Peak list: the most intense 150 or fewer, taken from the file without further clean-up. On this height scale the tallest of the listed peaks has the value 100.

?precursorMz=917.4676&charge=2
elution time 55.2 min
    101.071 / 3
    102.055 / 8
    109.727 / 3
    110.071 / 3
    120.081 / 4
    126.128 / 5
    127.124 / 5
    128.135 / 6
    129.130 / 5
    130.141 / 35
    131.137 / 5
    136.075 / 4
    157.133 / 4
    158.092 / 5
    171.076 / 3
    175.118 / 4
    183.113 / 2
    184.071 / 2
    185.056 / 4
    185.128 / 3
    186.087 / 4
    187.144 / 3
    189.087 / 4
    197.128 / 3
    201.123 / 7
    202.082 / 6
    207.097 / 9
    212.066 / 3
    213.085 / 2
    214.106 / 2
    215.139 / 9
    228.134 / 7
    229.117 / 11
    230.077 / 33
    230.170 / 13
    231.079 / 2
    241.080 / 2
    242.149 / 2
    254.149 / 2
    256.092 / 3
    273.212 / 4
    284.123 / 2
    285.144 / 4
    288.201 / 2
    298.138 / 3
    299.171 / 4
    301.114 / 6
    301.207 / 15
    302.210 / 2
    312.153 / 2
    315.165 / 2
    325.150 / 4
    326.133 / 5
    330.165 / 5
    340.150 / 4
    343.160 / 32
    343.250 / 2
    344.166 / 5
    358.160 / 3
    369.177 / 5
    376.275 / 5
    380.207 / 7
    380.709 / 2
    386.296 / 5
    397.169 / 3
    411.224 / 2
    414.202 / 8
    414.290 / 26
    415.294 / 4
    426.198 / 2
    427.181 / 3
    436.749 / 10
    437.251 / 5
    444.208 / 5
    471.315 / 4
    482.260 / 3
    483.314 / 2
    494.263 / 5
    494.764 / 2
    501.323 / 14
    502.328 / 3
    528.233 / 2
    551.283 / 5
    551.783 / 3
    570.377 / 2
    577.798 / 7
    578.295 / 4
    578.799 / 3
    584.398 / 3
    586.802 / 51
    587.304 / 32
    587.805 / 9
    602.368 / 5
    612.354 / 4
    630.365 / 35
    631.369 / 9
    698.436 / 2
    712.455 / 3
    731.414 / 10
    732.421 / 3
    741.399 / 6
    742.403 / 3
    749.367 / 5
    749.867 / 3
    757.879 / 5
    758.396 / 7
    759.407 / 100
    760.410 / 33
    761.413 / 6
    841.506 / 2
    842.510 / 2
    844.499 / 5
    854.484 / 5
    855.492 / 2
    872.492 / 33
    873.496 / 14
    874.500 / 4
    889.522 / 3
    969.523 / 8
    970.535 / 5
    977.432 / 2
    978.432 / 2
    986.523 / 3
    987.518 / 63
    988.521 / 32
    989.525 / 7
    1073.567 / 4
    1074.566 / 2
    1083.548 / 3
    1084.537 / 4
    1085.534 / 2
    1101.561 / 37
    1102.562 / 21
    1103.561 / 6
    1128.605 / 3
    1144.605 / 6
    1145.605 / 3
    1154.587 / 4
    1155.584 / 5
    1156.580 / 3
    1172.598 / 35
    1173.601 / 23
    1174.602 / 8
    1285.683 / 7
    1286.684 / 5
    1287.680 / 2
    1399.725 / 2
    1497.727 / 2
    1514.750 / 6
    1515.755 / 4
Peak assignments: 207.10 (y2); 301.21 (b1); 414.29 (b2); 501.32 (b3); 630.37 (b4); 759.41 (b5); 872.49 (b6); 987.52 (b7); 1101.56 (b8); 1172.60 (b9); 1285.68 (b10); 1399.73 (b11); 1514.75 (b12); 189.09 (y2-18); 483.31 (b3-18); 612.35 (b4-18); 741.40 (b5-18); 854.48 (b6-18); 1083.55 (b8-18); 1084.54 (b8-17); 1154.59 (b9-18); 1497.73 (b12-17); 273.21 (a1); 386.30 (a2); 602.37 (a4); 731.41 (a5); 844.50 (a6); 1073.57 (a8); 1144.61 (a9); 157.13 (int AL-28); 158.09 (int NA-28); 183.11 (int IS-18); 185.13 (int AL); 186.09 (int NA); 187.14 (int IT-28); 197.13 (int IT-18); 201.12 (int IS); 202.08 (int DN-28); 215.14 (int IT); 228.13 (int LN); 229.12 (int LD); 230.08 (int DN); 299.17 (int NAL); 301.11 (int DNA); 312.15 (int ISE-18); 330.17 (int ISE); 340.15 (int ELD-18); 343.16 (int LDN); 358.16 (int ELD); 444.21 (int NDIT); 102.06 (E immonium); 230.17 (tag ion); 126.13 (tag reporter); 127.12 (tag reporter); 128.14 (tag reporter); 129.13 (tag reporter); 130.14 (tag reporter); 131.14 (tag reporter); 231.08 (int DN M+1); 302.21 (b1 M+1); 344.17 (int LDN M+1); 415.29 (b2 M+1); 502.33 (b3 M+1); 631.37 (b4 M+1); 732.42 (a5 M+1); 742.40 (b5-18 M+1); 760.41 (b5 M+1); 761.41 (b5 M+2); 855.49 (b6-18 M+1); 873.50 (b6 M+1); 874.50 (b6 M+2); 988.52 (b7 M+1); 989.53 (b7 M+2); 1074.57 (a8 M+1); 1085.53 (b8-17 M+1); 1102.56 (b8 M+1); 1103.56 (b8 M+2); 1145.61 (a9 M+1); 1155.58 (b9-18 M+1); 1156.58 (b9-18 M+2); 1173.60 (b9 M+1); 1174.60 (b9 M+2); 1286.68 (b10 M+1); 1287.68 (b10 M+2); 1515.76 (b12 M+1)
Candidate: (tmt)-AISEELDNALNDITS 0.99
Modifications: a TMT 6/10/11-plex tag on the N-terminus | Matched intensity: 74% | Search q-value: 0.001 | Protein: Tropomyosin beta chain (TPM2, P07951) | Position in protein: 269-283 | Precursor neutral mass: 1832.921 Da | Order not shown by the fragments: T14-S15

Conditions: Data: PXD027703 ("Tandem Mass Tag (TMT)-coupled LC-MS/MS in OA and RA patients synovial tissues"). The sample derives from Homo sapiens. The digestion used trypsin. Mass spectrometer: Q Exactive. Fragmentation method: HCD.